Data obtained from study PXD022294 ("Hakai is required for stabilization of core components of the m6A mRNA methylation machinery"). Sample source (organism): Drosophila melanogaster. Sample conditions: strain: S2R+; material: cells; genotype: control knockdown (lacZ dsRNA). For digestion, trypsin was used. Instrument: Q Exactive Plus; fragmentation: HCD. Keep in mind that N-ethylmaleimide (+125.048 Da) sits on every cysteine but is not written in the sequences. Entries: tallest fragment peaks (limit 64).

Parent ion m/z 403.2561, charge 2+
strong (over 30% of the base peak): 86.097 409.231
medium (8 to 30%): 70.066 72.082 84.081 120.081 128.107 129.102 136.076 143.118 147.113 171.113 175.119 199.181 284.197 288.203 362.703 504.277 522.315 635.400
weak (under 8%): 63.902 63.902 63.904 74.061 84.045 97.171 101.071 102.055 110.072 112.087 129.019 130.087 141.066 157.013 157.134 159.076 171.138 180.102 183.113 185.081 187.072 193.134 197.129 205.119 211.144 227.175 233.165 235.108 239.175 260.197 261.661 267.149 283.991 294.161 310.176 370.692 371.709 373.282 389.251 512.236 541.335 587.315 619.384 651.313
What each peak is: 86.097 [imm(L/I)], 409.231 [y3], 284.197 [b3], 175.119 [y1], 143.118 [a2], 171.113 [b2], 522.315 [y4], 635.400 [y5], 70.066 [imm(P)], 199.181 [internal-LL-28], 110.072 [imm(H)], 227.175 [internal-LL], 211.144 [internal-LP], 261.661 [y4^2+], 112.087 [imm(R-17)]
Putative peptide: GLLLPHR, probability 0.85
Molecular formula: C37H64N12O8
Mass error: +0.8 ppm
Share of listed intensity explained: 52%
Protein's organism: Drosophila melanogaster
Observed mass: 804.498 Da
Residues whose order the peaks leave open: G1-L2, P5-H6